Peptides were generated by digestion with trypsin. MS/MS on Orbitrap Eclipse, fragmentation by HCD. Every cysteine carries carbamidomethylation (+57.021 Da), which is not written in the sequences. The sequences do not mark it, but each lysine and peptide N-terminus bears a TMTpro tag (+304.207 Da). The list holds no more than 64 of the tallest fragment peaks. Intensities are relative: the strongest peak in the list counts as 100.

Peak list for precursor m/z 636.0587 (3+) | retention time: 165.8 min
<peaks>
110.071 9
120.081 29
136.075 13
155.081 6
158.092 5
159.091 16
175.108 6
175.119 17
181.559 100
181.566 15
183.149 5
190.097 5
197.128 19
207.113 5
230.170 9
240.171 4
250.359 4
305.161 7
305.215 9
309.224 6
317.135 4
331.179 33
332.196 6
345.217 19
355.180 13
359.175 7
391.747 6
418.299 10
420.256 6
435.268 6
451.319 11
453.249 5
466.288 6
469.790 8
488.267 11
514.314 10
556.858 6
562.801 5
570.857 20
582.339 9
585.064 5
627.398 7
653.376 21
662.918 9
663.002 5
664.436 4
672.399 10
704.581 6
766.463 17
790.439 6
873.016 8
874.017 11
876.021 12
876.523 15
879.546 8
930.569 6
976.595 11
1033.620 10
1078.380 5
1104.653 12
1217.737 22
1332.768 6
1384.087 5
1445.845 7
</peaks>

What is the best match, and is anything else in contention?
RLDLAGPLLAFLFR, 0.99

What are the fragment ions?
120.081	F immonium
158.092	y1-NH3
175.119	y1
305.161	y2-NH3
305.215	whole tag
332.196	internal LAF
345.217	b3²⁺
435.268	y3
514.314	b7²⁺
570.857	b8²⁺
582.339	y4
627.398	b9²⁺
653.376	y5
662.918	b10²⁺
672.399	b3-NH3
766.463	y6
879.546	y7
930.569	b6
976.595	y8
1033.620	y9
1104.653	y10
1217.737	y11
1332.768	y12
1445.845	y13

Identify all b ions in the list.
b3, b6, b7, b8, b9 and b10.

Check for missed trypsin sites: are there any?
n = 1; after R1.